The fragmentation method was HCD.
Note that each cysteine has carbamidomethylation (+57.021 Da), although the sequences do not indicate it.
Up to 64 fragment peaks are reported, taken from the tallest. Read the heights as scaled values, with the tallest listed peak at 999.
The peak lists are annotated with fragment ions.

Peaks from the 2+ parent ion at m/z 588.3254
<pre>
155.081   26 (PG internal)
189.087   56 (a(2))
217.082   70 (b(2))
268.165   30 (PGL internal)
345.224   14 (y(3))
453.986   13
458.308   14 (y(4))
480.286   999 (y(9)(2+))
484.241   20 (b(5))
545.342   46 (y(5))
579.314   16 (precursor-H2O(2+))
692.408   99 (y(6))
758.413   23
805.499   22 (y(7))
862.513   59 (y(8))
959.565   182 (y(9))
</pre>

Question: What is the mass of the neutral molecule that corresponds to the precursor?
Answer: 1174.636 Da; that is (m/z − 1.00728) times 2.

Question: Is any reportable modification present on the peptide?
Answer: No, none to report.

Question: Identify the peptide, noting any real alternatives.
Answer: SEPGLFSLGLR (0.99)

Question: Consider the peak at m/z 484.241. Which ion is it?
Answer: mz=484.241; ion=b(5); description=the first 5 residues (SEPGL), charge 1+